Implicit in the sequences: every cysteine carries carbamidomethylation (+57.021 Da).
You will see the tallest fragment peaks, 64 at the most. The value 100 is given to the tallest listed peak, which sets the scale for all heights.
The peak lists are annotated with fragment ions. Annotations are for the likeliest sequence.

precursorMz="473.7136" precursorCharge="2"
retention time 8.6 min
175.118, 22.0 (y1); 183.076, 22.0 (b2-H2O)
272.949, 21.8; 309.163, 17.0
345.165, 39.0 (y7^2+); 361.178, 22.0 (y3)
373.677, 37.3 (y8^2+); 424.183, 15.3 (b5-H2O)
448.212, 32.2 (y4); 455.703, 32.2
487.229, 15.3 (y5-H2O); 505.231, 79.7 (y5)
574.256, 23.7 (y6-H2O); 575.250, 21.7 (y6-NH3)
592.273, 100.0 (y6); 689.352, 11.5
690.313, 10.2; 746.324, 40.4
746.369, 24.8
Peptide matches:
- EAGPSGSGER	very strong
Modifications: none
Share of listed intensity explained: 73%
Backbone bonds with an ion: 7 of 9
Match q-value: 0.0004
Residues whose order the peaks leave open: E1-A2, G8-E9

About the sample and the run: Recorded for this sample: organism: Mycobacterium bovis BCG; medium: Sauton medium; extract: SDS-PAGE gel band, in-gel trypsin digest. The proteins were cleaved with trypsin. Note that the instrument was TripleTOF 5600.